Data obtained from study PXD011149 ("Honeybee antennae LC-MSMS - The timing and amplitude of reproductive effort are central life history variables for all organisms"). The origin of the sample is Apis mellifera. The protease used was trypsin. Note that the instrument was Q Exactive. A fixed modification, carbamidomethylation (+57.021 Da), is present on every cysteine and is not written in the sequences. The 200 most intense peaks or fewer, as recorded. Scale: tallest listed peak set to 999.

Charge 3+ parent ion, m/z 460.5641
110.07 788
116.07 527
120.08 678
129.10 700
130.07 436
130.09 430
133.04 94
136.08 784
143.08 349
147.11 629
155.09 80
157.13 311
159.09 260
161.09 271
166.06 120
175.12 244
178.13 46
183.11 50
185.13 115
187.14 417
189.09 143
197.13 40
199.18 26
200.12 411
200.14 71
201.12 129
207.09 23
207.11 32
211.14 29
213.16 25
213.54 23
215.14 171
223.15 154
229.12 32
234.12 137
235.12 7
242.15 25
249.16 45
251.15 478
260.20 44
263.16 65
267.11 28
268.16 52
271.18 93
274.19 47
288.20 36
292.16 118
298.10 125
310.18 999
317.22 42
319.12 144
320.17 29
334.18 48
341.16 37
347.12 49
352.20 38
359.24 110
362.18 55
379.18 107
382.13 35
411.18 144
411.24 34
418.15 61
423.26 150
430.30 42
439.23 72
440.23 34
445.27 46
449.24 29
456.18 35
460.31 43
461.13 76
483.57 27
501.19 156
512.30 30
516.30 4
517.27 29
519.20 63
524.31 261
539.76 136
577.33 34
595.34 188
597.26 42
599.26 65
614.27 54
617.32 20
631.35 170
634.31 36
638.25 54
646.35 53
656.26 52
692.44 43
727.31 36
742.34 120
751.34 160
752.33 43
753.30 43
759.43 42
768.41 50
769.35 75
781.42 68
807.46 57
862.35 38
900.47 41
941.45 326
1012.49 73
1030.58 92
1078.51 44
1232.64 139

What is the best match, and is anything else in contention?
STLHCWATIYK, probability 0.99

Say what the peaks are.
110.07: immonium H, 129.10: y1-H2O, 130.09: y1-NH3, 133.04: immonium C(cam), 136.08: immonium Y, 147.11: y1, 159.09: immonium W, 161.09: a2, 189.09: b2, 292.16: y2-H2O, 310.18: y2, 352.20: internal TLH, 411.18: internal LHC, 411.24: a4, 423.26: y3, 439.23: b4, 440.23: b4 iso1, 449.24: internal ATIY, 519.20: internal CWAT, 524.31: y4, 539.76: y8 2+, 577.33: y5-H2O, 595.34: y5, 597.26: internal LHCW, 599.26: b5, 781.42: y6, 941.45: y7, 1078.51: y8

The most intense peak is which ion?
The peak at m/z 310.18 is assigned to y2, which represents the last 2 residues (YK), charge 1+.

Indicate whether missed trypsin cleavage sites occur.
Count: 0.

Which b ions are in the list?
b2, b4 and b5.